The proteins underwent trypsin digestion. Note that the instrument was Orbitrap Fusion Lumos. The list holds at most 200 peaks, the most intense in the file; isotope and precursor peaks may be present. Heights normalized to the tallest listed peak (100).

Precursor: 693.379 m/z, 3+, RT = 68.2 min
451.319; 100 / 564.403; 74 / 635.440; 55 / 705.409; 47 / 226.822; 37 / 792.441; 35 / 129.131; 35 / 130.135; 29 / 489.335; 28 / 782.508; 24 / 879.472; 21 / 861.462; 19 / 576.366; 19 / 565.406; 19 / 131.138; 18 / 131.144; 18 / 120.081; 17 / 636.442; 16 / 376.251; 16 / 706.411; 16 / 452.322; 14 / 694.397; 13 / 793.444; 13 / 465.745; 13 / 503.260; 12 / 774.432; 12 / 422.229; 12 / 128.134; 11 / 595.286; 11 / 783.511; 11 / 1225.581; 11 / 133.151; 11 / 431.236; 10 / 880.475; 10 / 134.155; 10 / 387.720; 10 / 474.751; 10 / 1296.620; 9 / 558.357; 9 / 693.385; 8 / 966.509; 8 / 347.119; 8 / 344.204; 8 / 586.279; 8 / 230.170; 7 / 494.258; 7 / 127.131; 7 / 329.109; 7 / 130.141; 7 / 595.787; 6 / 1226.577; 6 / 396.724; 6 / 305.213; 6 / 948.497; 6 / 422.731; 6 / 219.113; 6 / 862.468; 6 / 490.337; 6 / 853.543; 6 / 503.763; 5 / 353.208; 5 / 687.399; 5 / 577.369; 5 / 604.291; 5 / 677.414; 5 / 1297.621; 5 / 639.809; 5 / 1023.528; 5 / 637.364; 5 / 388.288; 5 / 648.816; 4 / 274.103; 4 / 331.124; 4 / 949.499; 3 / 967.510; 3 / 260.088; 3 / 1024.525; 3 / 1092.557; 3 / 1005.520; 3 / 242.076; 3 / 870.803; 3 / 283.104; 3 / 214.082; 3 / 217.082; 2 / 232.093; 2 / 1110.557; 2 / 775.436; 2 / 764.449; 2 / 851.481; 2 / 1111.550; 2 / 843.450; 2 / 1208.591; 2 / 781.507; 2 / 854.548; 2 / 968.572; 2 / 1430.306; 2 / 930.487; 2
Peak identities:
451.319  y1 +K[TMTpro]
564.403  y2 +L
635.440  y3 +A
782.508  y4 +F
853.543  y5 +A
968.572  y6 +D
376.251  b1 +[TMTpro]-A
489.335  b2 +L
576.366  b3 +S
705.409  b4 +E
792.441  b5 +S
879.472  b6 +S
966.509  b7 +S
1023.528  b8 +G
1110.557  b9 +S
1225.581  b10 +D
1296.620  b11 +A
558.357  b3-H2O
687.399  b4-H2O
774.432  b5-H2O
861.462  b6-H2O
948.497  b7-H2O
1005.520  b8-H2O
1092.557  b9-H2O
677.414  a4
764.449  a5
851.481  a6
214.082  SSG-H2O internal
217.082  SE internal
219.113  AF internal
232.093  SSG internal
242.076  GSD-H2O internal
260.088  GSD internal
274.103  SDA internal
331.124  GSDA internal
347.119  SGSD internal
120.081  imm F
305.213  intact tag
127.131  reporter ion
128.134  reporter ion
129.131  reporter ion
130.135  reporter ion
130.141  reporter ion
131.138  reporter ion
131.144  reporter ion
133.151  reporter ion
134.155  reporter ion
452.322  y1 iso1
490.337  b2 iso1
565.406  y2 iso1
577.369  b3 iso1
636.442  y3 iso1
706.411  b4 iso1
775.436  b5-H2O iso1
783.511  y4 iso1
793.444  b5 iso1
854.548  y5 iso1
862.468  b6-H2O iso1
880.475  b6 iso1
949.499  b7-H2O iso1
967.510  b7 iso1
1024.525  b8 iso1
1226.577  b10 iso1
1297.621  b11 iso1
Possible sequences:
* [TMTpro]-ALSESSSGSDAFALK[TMTpro] (0.99)
Mods: a TMTpro tag on the N-terminus and a TMTpro tag on K15
Molecular formula: C78[13C]14H150N18[15N]4O31
Calculated monoisotopic mass: 2077.1188 Da
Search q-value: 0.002
Taxon: Bdellovibrio bacteriovorus
Specificity: one end was not made by the enzyme
Residues the ladder does not order: none